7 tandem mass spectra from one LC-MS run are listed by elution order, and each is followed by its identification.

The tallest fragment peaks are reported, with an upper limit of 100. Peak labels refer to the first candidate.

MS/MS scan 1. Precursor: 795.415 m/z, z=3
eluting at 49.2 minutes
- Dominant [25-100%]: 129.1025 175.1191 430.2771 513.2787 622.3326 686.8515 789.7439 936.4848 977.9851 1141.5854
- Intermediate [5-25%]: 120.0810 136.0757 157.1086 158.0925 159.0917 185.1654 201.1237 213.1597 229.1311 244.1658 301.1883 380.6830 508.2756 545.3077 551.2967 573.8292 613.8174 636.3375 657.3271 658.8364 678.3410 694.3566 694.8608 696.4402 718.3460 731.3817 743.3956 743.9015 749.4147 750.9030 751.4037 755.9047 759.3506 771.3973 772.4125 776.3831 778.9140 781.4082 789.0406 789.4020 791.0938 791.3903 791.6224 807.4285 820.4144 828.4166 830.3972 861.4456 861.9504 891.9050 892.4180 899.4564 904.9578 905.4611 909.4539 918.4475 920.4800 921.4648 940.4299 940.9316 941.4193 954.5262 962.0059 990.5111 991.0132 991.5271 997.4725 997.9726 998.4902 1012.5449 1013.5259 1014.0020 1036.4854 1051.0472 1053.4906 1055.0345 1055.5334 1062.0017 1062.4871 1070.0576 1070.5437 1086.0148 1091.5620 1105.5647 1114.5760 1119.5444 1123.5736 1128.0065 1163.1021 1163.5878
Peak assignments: y1 = 175.1191 | y4 = 430.2771 | y5 = 545.3077 | y7 = 771.3973 | y8 = 828.4166 | y9 = 899.4564 | y10 = 1012.5449 | y11 = 1141.5854 | y17++ = 936.4848 | y20++ = 1114.5760 | b4 = 513.2787 | b6 = 731.3817 | b8++ = 508.2756 | b10++ = 622.3326 | b11++ = 686.8515 | b12++ = 743.3956 | b13++ = 778.9140 | b14++ = 807.4285 | b16++ = 920.4800 | b17++ = 977.9851 | b19++ = 1070.0576 | b20++ = 1105.5647 | y1-H2O = 157.1086 | y1-NH3 = 158.0925 | y2-NH3 = 229.1311 | y6-NH3 = 657.3271 | y11-H2O = 1123.5736 | b10-NH3++ = 613.8174 | b11-NH3++ = 678.3410 | parent-NH3+++ = 789.7439 | immonium F = 120.0810 | b12++ iso1 = 743.9015
Rank 1: RQLDAFQRLDELAGPEDALAR
Match probability: 99%
Formula: C102H166N32O34; Monoisotopic mass: 2383.2244 Da; Cleavages seen: 13 of 20; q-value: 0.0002; Organism: Bos taurus

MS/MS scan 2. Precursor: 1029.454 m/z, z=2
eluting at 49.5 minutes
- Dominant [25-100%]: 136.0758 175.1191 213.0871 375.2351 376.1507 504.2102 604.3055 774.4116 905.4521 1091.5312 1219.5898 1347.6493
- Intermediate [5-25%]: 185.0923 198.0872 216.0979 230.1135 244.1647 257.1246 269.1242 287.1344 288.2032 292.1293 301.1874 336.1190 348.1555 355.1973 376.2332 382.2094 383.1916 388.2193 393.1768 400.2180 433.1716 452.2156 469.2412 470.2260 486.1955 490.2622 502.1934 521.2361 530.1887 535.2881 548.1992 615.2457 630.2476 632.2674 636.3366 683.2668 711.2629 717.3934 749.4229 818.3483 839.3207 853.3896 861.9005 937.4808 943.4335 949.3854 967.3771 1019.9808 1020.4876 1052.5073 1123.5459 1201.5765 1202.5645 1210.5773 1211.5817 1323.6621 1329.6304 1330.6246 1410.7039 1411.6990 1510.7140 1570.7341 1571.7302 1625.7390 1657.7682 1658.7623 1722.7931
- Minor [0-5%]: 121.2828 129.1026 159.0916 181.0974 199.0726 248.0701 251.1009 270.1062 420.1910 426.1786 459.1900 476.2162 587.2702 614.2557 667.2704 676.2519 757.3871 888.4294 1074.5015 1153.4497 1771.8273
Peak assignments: y1 = 175.1191 | y2 = 288.2032 | y3 = 375.2351 | y4 = 490.2622 | y5 = 604.3055 | y6 = 717.3934 | y7 = 774.4116 | y8 = 905.4521 | y9 = 1091.5312 | y10 = 1219.5898 | y11 = 1347.6493 | y12 = 1510.7140 | y13 = 1625.7390 | y14 = 1722.7931 | y14++ = 861.9005 | y15++ = 943.4335 | b3 = 336.1190 | b4 = 433.1716 | b5 = 548.1992 | b6 = 711.2629 | b7 = 839.3207 | b8 = 967.3771 | b9 = 1153.4497 | y7-NH3 = 757.3871 | y8-NH3 = 888.4294 | y9-NH3 = 1074.5015 | y10-H2O = 1201.5765 | y10-NH3 = 1202.5645 | y11-H2O = 1329.6304 | y11-NH3 = 1330.6246 | y14-NH3++ = 853.3896 | b5-H2O = 530.1887 | a6 = 683.2668 | int(PD-CO) = 185.0923 | int(PD) = 213.0871 | int(QQ) = 257.1246 | int(YQ) = 292.1293 | int(DYP) = 376.1507 | int(YQQ) = 420.1910 | int(PDYQ) = 504.2102 | int(PDYQQ) = 632.2674 | int(PDYQQW) = 818.3483 | immonium Y = 136.0758 | immonium W = 159.0916
Rank 1: GDYPDYQQWMGLNDSIR
Match probability: 99%
Formula: C90H128N24O30S; Monoisotopic mass: 2056.8949 Da; Cleavages seen: 15 of 16; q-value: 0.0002

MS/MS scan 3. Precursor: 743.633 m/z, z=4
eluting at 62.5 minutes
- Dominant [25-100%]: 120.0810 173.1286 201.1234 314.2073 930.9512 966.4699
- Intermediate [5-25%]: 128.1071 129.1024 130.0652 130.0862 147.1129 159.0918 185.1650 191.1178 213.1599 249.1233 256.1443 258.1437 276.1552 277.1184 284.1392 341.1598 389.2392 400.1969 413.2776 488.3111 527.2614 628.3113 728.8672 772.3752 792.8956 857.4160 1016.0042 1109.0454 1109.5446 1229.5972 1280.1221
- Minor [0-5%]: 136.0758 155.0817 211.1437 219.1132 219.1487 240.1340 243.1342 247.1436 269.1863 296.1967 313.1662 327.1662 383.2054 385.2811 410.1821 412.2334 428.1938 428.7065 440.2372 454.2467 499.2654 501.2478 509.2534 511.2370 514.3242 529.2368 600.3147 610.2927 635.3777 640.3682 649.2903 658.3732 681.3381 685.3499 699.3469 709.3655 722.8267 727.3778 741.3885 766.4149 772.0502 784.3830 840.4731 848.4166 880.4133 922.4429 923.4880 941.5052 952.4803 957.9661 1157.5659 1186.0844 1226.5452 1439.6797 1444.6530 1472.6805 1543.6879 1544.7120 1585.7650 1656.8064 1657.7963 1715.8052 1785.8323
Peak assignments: y1 = 147.1129 | y2 = 276.1552 | y3 = 389.2392 | y4 = 488.3111 | y5 = 635.3777 | y6 = 766.4149 | y8 = 952.4803 | y11++ = 685.3499 | y12++ = 728.8672 | y13++ = 792.8956 | y14++ = 857.4160 | y15++ = 930.9512 | y16++ = 966.4699 | y17++ = 1016.0042 | y18++ = 1109.0454 | y19++ = 1157.5659 | y19+++ = 772.0502 | y20++ = 1186.0844 | y21++ = 1229.5972 | y22++ = 1280.1221 | b2 = 201.1234 | b3 = 314.2073 | b4 = 413.2776 | b5 = 514.3242 | b7 = 658.3732 | b9 = 941.5052 | y1-H2O = 129.1024 | y1-NH3 = 130.0862 | y2-H2O = 258.1437 | y13-NH3++ = 784.3830 | y14-H2O++ = 848.4166 | y15-NH3++ = 922.4429 | b3-H2O = 296.1967 | b7-H2O = 640.3682 | a2 = 173.1286 | a4 = 385.2811 | int(GP) = 155.0817 | int(IV-CO) = 185.1650 | int(AF-CO) = 191.1178 | int(IV) = 213.1599 | int(AF) = 219.1132 | int(FV-CO) = 219.1487 | int(LE) = 243.1342 | int(FV) = 247.1436 | int(FE-CO) = 249.1233 | int(PW-CO) = 256.1443 | int(FE) = 277.1184 | int(PW) = 284.1392 | int(GPW) = 341.1598 | int(PWV) = 383.2054 | int(SGPW) = 428.1938 | int(PWVA) = 454.2467 | immonium F = 120.0810 | immonium W = 159.0918 | y18++ iso1 = 1109.5446
Rank 1: SIIVTSGPWVAFEQSNFRGEMFVLEK
Match probability: 99%
Formula: C137H207N33O39S; Monoisotopic mass: 2970.4950 Da; Cleavages seen: 21 of 25; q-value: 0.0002; Organism: Bos taurus

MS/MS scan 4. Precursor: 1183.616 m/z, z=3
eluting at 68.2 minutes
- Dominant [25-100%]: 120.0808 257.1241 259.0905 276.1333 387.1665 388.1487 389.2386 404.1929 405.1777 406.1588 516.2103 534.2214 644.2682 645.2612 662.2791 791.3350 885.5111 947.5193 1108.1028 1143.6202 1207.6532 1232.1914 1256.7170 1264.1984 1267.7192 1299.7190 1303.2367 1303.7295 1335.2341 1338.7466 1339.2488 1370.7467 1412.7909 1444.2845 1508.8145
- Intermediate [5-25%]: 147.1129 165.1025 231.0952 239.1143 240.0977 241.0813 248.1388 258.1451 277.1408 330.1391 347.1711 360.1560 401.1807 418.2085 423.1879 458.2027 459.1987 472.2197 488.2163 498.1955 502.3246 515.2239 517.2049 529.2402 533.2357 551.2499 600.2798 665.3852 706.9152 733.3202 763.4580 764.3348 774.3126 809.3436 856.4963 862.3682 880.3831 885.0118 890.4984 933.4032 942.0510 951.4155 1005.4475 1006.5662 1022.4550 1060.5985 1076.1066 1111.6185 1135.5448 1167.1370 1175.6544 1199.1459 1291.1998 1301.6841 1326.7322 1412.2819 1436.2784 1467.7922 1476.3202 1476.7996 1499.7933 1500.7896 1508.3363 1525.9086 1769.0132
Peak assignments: y1 = 147.1129 | y3 = 389.2386 | y4 = 502.3246 | y5 = 665.3852 | y7 = 890.4984 | y8 = 947.5193 | y9 = 1060.5985 | y11 = 1256.7170 | y12++ = 706.9152 | y13 = 1525.9086 | y13++ = 763.4580 | y14++ = 856.4963 | y15 = 1769.0132 | y15++ = 885.0118 | y19++ = 1108.1028 | y20++ = 1143.6202 | y21++ = 1207.6532 | y22++ = 1264.1984 | y23++ = 1299.7190 | y24++ = 1335.2341 | y25++ = 1370.7467 | y26++ = 1444.2845 | b2 = 259.0905 | b3 = 406.1588 | b4 = 534.2214 | b5 = 662.2791 | b6 = 809.3436 | b7 = 880.3831 | b8 = 951.4155 | b9 = 1022.4550 | b10 = 1135.5448 | y2-H2O = 258.1451 | y19-CH4SO++ = 1076.1066 | y20-CH4SO++ = 1111.6185 | y21-CH4SO++ = 1175.6544 | y21-NH3++ = 1199.1459 | y22-CH4SO++ = 1232.1914 | y23-NH3++ = 1291.1998 | y24-CH4SO++ = 1303.2367 | y24-NH3++ = 1326.7322 | y25-CH4SO++ = 1338.7466 | y26-CH4SO++ = 1412.2819 | y27-NH3++ = 1499.7933 | b2-H2O = 241.0813 | b3-H2O = 388.1487 | b4-H2O = 516.2103 | b5-H2O = 644.2682 | b5-NH3 = 645.2612 | b6-H2O = 791.3350 | b7-H2O = 862.3682 | b8-H2O = 933.4032 | b9-NH3 = 1005.4475 | a2 = 231.0952 | int(FQ-CO) = 248.1388 | int(QQ) = 257.1241 | int(FQ) = 276.1333 | int(QFA) = 347.1711 | int(EFQ-H2O) = 387.1665 | int(FQQ) = 404.1929 | int(EFQ) = 405.1777 | int(QFAA) = 418.2085 | int(EFQQ) = 533.2357 | immonium F = 120.0808 | y15++ iso1 = 885.5111 | y24-CH4SO++ iso1 = 1303.7295 | y25-CH4SO++ iso1 = 1339.2488 | y26-CH4SO++ iso1 = 1412.7909
Rank 1: EEFQQFAAALQAGM[Oxidation]EIGWLRPVIGPQYLLEK
Match probability: 99%
Formula: C164H250N40O46S; Monoisotopic mass: 3547.8174 Da; Cleavages seen: 23 of 30; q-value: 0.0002; Organism: Bos taurus

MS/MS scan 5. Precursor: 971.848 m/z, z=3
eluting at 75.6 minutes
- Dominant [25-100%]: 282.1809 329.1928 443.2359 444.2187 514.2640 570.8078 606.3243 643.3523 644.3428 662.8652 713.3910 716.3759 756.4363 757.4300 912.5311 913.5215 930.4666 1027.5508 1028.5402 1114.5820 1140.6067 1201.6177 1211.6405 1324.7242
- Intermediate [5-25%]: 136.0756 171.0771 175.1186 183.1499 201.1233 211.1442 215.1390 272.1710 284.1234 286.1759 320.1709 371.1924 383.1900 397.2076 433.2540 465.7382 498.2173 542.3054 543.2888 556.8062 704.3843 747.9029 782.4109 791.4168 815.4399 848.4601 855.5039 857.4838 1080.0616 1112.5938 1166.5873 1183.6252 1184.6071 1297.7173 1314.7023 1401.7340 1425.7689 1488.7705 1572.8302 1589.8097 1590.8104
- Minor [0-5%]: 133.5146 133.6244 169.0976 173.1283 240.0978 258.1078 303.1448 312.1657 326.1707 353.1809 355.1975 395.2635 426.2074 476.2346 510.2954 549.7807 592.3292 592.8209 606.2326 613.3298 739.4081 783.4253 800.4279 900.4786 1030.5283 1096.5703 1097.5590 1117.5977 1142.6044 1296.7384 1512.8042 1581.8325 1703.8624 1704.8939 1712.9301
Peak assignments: y1 = 175.1186 | y2 = 272.1710 | y3 = 329.1928 | y4 = 443.2359 | y5 = 542.3054 | y6 = 643.3523 | y7 = 756.4363 | y8 = 855.5039 | y9 = 912.5311 | y10 = 1027.5508 | y11 = 1114.5820 | y12 = 1201.6177 | y13 = 1314.7023 | y14 = 1401.7340 | y15 = 1488.7705 | y16 = 1589.8097 | b2 = 320.1709 | b3 = 433.2540 | b6 = 716.3759 | b7 = 815.4399 | b8 = 930.4666 | b8++ = 465.7382 | b9++ = 514.2640 | b10 = 1140.6067 | b10++ = 570.8078 | b11 = 1211.6405 | b11++ = 606.3243 | b12 = 1324.7242 | b12++ = 662.8652 | b13 = 1425.7689 | b13++ = 713.3910 | b14 = 1512.8042 | b15++ = 800.4279 | b16 = 1712.9301 | b17++ = 900.4786 | y3-NH3 = 312.1657 | y4-NH3 = 426.2074 | y7-NH3 = 739.4081 | y11-H2O = 1096.5703 | y11-NH3 = 1097.5590 | b2-NH3 = 303.1448 | b13-H2O++ = 704.3843 | b14-H2O++ = 747.9029 | b15-H2O = 1581.8325 | b15-H2O++ = 791.4168 | a12 = 1296.7384 | int(PA) = 169.0976 | int(SL-CO) = 173.1283 | int(IP-CO) = 183.1499 | int(SL) = 201.1233 | int(IP) = 211.1442 | int(IT) = 215.1390 | int(IPA) = 282.1809 | int(PAD) = 284.1234 | int(AIT) = 286.1759 | int(DPL) = 326.1707 | int(PADV) = 383.1900 | int(PLAI) = 395.2635 | int(IPAD) = 397.2076 | int(PADVD) = 498.2173 | immonium Y = 136.0756 | y16 iso1 = 1590.8104
Rank 1: YRIPADVDPLAITSSLSSDGVLTVNGPR
Match probability: 99%
Formula: C127H209N35O43; Monoisotopic mass: 2912.5244 Da; Cleavages seen: 24 of 27; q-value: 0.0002; Organism: Bos taurus

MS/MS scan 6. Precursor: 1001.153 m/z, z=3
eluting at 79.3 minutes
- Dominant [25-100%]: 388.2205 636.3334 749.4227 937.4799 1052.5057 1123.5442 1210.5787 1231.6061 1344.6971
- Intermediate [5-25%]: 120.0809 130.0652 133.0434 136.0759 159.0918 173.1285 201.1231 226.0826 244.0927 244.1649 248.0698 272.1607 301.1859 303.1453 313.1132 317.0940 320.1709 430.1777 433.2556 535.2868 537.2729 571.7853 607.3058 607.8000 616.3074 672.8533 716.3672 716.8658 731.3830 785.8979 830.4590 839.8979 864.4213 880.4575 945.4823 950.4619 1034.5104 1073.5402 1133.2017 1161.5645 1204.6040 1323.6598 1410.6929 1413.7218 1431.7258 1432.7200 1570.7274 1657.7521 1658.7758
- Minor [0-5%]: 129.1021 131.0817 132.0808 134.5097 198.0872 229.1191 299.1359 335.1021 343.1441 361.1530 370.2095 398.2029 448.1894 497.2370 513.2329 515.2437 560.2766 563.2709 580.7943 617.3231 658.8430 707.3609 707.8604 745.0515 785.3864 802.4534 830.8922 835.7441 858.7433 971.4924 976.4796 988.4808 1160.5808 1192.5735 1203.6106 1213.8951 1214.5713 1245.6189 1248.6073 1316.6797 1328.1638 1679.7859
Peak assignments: y2 = 244.1649 | y3 = 301.1859 | y4 = 388.2205 | y5 = 535.2868 | y6 = 636.3334 | y7 = 749.4227 | y8 = 880.4575 | y9 = 937.4799 | y10 = 1052.5057 | y11 = 1123.5442 | y12 = 1210.5787 | y13 = 1323.6598 | y14 = 1410.6929 | y15 = 1570.7274 | y16 = 1657.7521 | b2 = 320.1709 | b3 = 433.2556 | b6 = 731.3830 | b7 = 830.4590 | b8 = 945.4823 | b9 = 1073.5402 | b9++ = 537.2729 | b10 = 1160.5808 | b10++ = 580.7943 | b11 = 1231.6061 | b11++ = 616.3074 | b12 = 1344.6971 | b12++ = 672.8533 | b13 = 1431.7258 | b13++ = 716.3672 | b15++ = 839.8979 | y1-H2O = 129.1021 | y4-H2O = 370.2095 | y10-H2O = 1034.5104 | y12-H2O = 1192.5735 | b2-NH3 = 303.1453 | b10-H2O++ = 571.7853 | b11-NH3 = 1214.5713 | b11-H2O++ = 607.3058 | b11-NH3++ = 607.8000 | b13-H2O = 1413.7218 | b13-H2O++ = 707.3609 | b13-NH3++ = 707.8604 | b15-H2O++ = 830.8922 | a7 = 802.4534 | a11 = 1203.6106 | int(LS-CO) = 173.1285 | int(LS) = 201.1231 | int(DQ) = 244.0927 | int(SC[Carbamidomethyl]) = 248.0698 | int(SAL) = 272.1607 | int(PSN) = 299.1359 | int(SC[Carbamidomethyl]S-H2O) = 317.0940 | int(SC[Carbamidomethyl]S) = 335.1021 | int(LSC[Carbamidomethyl]-H2O) = 343.1441 | int(LSC[Carbamidomethyl]) = 361.1530 | int(PSNV) = 398.2029 | int(LSC[Carbamidomethyl]S) = 448.1894 | int(PSNVD) = 513.2329 | immonium F = 120.0809 | immonium C(cam) = 133.0434 | immonium Y = 136.0759 | b13++ iso1 = 716.8658 | a11 iso1 = 1204.6040 | b13 iso1 = 1432.7200
Rank 1: YRLPSNVDQSALSC[Carbamidomethyl]SLSADGMLTFSGPK
Match probability: 99%
Formula: C128H205N35O44S2; Monoisotopic mass: 3000.4321 Da; Cleavages seen: 23 of 27; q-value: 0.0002; Organism: Bos taurus

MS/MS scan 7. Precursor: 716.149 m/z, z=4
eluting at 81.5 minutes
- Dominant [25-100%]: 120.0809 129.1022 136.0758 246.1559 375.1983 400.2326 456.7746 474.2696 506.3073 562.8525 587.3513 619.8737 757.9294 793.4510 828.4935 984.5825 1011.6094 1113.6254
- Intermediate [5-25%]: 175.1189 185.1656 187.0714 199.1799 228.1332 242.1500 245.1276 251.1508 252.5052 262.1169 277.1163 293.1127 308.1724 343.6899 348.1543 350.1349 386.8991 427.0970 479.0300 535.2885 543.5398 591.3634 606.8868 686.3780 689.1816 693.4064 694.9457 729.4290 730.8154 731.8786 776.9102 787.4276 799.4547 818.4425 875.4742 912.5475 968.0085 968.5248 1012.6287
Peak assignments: y1 = 175.1189 | y2 = 246.1559 | y3 = 375.1983 | y4 = 474.2696 | y5 = 587.3513 | y7 = 828.4935 | y9 = 984.5825 | y10 = 1113.6254 | b2 = 251.1508 | b5++ = 308.1724 | b6 = 686.3780 | b6++ = 343.6899 | b7 = 799.4547 | b7++ = 400.2326 | b8 = 912.5475 | b8++ = 456.7746 | b9 = 1011.6094 | b9++ = 506.3073 | b10++ = 562.8525 | b11++ = 591.3634 | b12++ = 619.8737 | b13++ = 693.4064 | b14++ = 757.9294 | b15++ = 793.4510 | b18++ = 968.0085 | int(EG) = 187.0714 | int(NI) = 228.1332 | int(LQ) = 242.1500 | int(GGF) = 262.1169 | int(FE) = 277.1163 | int(YE) = 293.1127 | int(FEA) = 348.1543 | int(YEG) = 350.1349 | immonium F = 120.0809 | immonium Y = 136.0758
Rank 1: LHNIHALLVIGGFEAYEGVLQLVEAR
Match probability: 99%
Formula: C132H209N35O36; Monoisotopic mass: 2860.5599 Da; Cleavages seen: 21 of 25; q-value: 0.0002; Organism: Bos taurus

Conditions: The sample originates from Bos taurus. The study characterises proteins that may form the extracellular diffusion barrier in the bovine lens. Three regions of the lens cortex, defined by dye penetration, were isolated by laser capture microdissection. Soluble and insoluble protein fractions from each region were compared by quantitative proteomics. Laser capture microdissection of three cortical regions; soluble and insoluble fractions prepared; reduction, alkylation, Lys-C/trypsin digestion; LC-MS/MS on Q Exactive Plus. The sample: material: lens cortex (laser capture microdissected). The proteins were cleaved with trypsin. Instrument and fragmentation method: Q Exactive Plus, HCD.